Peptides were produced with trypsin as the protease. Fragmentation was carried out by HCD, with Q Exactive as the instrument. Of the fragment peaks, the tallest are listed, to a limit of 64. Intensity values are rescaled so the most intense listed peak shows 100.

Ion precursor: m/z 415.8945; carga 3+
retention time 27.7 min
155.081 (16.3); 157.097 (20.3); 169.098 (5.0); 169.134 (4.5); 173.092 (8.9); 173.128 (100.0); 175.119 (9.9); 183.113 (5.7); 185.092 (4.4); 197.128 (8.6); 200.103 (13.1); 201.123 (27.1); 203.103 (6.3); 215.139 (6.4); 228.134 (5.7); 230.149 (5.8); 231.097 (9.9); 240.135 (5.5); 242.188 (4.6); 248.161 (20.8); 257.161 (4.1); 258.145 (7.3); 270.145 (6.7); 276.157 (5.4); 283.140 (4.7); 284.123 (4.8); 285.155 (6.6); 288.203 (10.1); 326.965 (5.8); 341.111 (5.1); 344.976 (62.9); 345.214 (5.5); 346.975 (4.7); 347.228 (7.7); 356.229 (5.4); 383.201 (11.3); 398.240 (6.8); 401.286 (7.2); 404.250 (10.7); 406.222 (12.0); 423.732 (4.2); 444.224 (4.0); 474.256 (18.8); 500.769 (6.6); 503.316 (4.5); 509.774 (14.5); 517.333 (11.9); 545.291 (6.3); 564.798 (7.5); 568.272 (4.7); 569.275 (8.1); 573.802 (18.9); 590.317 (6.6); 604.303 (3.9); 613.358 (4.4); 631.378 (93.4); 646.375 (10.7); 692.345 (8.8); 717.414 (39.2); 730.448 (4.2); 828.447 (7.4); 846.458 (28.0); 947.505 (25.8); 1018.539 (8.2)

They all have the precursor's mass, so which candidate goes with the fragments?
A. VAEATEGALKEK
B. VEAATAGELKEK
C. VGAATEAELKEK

C
Matched fragment ions of the b and y series: 4 for A, 5 for B and 15 for C.

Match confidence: 0.99
Peak assignments: 717.41 y6, 846.46 y7, 947.51 y8, 157.10 b2, 573.80 y11(2+), 474.26 y8(2+), 509.77 y9(2+), 200.10 internal GAA, 517.33 y4, 646.38 y5, 404.25 y3, 1018.54 y9, 564.80 y11-H2O(2+), 828.45 y7-H2O, 258.15 y2-H2O, 500.77 y9-H2O(2+), 545.29 y10(2+), 228.13 b3, 276.16 y2, 423.73 y7(2+)
Another precursor seems to contribute: TVGAGVVTK/2 at m/z 416.25, with 201.12 b2, 248.16 y2, 347.23 y3, 503.32 y5, 631.38 y7, 730.45 y8